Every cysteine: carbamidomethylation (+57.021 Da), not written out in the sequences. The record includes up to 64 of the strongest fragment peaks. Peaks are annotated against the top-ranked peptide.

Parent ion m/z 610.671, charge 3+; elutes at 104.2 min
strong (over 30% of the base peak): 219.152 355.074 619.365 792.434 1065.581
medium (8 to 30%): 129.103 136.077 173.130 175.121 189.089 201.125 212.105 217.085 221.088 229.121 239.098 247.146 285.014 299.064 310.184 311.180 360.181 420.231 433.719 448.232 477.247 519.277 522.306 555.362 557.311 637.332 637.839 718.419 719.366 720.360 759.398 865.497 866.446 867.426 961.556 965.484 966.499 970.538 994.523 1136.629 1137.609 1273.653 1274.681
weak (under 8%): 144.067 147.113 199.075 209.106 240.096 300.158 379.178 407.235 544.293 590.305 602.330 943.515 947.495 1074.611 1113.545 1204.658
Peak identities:
175.121,y1
209.106,internal HA
212.105,internal PN
219.152,a2
247.146,b2
310.184,y5^2
448.232,internal PNVH
522.306,y4
557.311,b5
590.305,internal PNVHAA
602.330,y5-NH3
619.365,y5
637.332,y11^2
637.839,y11^2 isotope
718.419,y6
792.434,y14^2
865.497,y7
947.495,b9-H2O
965.484,b9
994.523,y8
1065.581,y9
1136.629,y10
1273.653,y11
Match: FVPNVHAAEFVPSFLR 0.99
Backbone bonds with an ion: 10 of 15; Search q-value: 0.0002

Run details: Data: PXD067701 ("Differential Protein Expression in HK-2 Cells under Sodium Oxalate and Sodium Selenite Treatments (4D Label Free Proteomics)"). Biological source: Homo sapiens. Recorded for this sample: strain: HK-2; material: cells; treatment: sodium oxalate. Proteins were cut into peptides with trypsin. Spectra from Q Exactive, fragmentation method HCD.